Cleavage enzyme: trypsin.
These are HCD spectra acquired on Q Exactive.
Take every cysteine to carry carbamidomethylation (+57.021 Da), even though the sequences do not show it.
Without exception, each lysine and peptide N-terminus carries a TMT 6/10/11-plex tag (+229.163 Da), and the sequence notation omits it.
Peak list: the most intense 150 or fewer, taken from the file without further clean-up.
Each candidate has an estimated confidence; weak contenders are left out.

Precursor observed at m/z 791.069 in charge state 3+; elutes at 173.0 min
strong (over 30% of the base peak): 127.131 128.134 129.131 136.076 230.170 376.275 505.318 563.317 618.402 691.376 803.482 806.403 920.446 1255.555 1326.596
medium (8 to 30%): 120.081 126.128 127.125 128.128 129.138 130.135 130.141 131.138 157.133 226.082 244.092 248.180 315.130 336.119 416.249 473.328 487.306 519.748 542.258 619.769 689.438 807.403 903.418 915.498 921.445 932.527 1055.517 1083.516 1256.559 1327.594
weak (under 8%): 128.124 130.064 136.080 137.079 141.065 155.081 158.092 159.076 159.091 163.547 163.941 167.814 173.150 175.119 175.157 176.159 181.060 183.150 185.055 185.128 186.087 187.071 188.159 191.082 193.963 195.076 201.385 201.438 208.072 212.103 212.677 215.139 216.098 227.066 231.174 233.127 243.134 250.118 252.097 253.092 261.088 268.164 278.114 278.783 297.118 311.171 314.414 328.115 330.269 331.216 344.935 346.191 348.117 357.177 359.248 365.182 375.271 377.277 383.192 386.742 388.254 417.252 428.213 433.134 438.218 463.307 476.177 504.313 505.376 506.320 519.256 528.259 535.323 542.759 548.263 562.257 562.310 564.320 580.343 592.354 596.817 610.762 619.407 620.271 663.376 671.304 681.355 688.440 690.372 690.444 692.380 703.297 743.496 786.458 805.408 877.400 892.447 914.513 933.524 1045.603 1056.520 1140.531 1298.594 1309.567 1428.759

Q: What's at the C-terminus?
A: Lysine (K).

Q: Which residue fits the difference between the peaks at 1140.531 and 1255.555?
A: Observed 115.024, residue mass 115.027, matched to aspartate (D).

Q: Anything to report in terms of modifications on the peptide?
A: No, nothing to report.

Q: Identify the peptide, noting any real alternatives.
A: WFQDNYGDAIENALEK (0.99)

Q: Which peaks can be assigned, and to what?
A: y1 376.275; y2 505.318; y3 618.402; y4 689.438; y5 803.482; y6 932.527; y7 1045.603; b1 416.249; b2 563.317; b3 691.376; b4 806.403; b5 920.446; b6 1083.516; b7 1140.531; b8 1255.555; b9 1326.596; y1-NH3 359.248; y2-H2O 487.306; y5-NH3 786.458; y6-H2O 914.513; y6-NH3 915.498; b5-NH3 903.418; b9-NH3 1309.567; a1 388.254; a2 535.323; a3 663.376; a5 892.447; a6 1055.517; a9 1298.594; int. AI-CO 157.133; int. NA-CO 158.092; int. DA-CO 159.076; int. AI 185.128; int. NA 186.087; int. DA 187.071; int. IE-CO 215.139; int. QD-CO 216.098; int. IE 243.134; int. QD 244.092; int. NY-CO 250.118; int. NY 278.114; int. ENA-H2O 297.118; int. ENA 315.130; int. YGD 336.119; int. IEN 357.177; int. AIEN 428.213; immonium F 120.081; immonium Y 136.076; immonium W 159.091; cleaved tag 230.170; reporter ion 126.128; reporter ion 127.125; reporter ion 127.131; reporter ion 128.124; reporter ion 128.128; reporter ion 128.134; reporter ion 129.131; reporter ion 129.138; reporter ion 130.135; reporter ion 130.141; reporter ion 131.138; immonium Y 13C 137.079; cleaved tag 13C 231.174; y1 13C 377.277; b1 13C 417.252; y2 13C 506.320; b2 13C 564.320; y3 13C 619.407; y4 13C 690.444; b3 13C 692.380; b4 13C 807.403; b5 13C 921.445; y6 13C 933.524; a6 13C 1056.520; b8 13C 1256.559; b9 13C 1327.594

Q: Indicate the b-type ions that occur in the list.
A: b1, b2, b3, b4, b5, b6, b7, b8 and b9.

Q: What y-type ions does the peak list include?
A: y1, y2, y3, y4, y5, y6 and y7.

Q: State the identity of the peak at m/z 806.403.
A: You are looking at b4 at m/z 806.403, which corresponds to the first 4 residues (WFQD), charge 1+.